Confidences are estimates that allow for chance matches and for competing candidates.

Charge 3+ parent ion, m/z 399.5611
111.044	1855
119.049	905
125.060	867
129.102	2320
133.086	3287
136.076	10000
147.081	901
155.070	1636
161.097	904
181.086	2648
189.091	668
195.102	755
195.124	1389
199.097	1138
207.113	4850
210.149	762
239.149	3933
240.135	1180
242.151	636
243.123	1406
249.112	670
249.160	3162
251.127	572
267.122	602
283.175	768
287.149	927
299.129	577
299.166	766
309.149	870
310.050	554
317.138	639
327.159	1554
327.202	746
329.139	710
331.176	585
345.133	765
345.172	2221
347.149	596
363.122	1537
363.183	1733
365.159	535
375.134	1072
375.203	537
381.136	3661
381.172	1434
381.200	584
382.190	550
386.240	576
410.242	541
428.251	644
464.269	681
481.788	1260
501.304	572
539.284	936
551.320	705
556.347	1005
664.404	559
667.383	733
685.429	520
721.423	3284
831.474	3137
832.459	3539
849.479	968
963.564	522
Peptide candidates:
1. AYIQGLKEKF (prob. 99%)
Molecular formula: C57H89N13O15 | From protein: All-trans-retinol 13,14-reductase (RETSAT, Q6NUM9) | Protein positions: 175-184 | Protein's organism: Homo sapiens | Order not shown by the fragments: A1-Y2, K7-F10
Assigned peaks: [(136.08, "Y immonium"), (207.11, "a2"), (832.46, "y7-NH3"), (721.42, "y6"), (831.47, "y7-H2O"), (481.79, "y8++"), (849.48, "y7"), (551.32, "y4"), (428.25, "int GLKE"), (386.24, "int KEK"), (664.40, "y5")]

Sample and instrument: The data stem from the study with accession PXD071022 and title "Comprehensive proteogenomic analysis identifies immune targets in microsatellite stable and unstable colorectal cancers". Organism: Homo sapiens. Recorded for this sample: material: primary tumor tissue (sigmoid colon); clinical group: colon adenocarcinoma; extract: HLA class I peptides (W6/32 immunoprecipitation). Was there a digestion step? No, the peptides were measured without protease treatment. The instrument was Orbitrap Ascend.